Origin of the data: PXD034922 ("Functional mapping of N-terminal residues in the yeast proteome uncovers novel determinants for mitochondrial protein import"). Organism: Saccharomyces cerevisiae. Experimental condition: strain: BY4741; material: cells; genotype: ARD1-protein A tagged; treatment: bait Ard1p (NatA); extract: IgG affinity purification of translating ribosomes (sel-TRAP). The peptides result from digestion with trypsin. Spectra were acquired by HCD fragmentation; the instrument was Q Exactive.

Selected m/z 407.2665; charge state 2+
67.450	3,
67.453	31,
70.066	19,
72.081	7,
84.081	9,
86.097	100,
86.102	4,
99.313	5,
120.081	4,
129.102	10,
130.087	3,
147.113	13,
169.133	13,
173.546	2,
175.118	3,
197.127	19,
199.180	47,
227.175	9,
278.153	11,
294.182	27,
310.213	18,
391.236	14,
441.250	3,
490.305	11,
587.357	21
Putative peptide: LLPVLMK
Match confidence: 0.99
PTMs: none | Calculated mass: 812.5194 Da | Precursor error: -1.1 ppm | Bond coverage: 5 of 6 | Source protein: Phosphatidylglycerol phospholipase C (PGC1, Q08959) | Species: Saccharomyces cerevisiae | Neutral mass: 812.518 Da | Residues the ladder does not order: none
Annotation: 70.066 imm P; 72.081 imm V; 84.081 imm K-NH3; 86.097 imm L/I; 129.102 y1-H2O; 130.087 y1-NH3; 147.113 y1; 169.133 internal PV-CO; 197.127 internal PV; 199.180 a2; 227.175 b2; 278.153 y2; 294.182 y5 2+; 310.213 internal LPV; 391.236 y3; 441.250 internal PVLM; 490.305 y4; 587.357 y5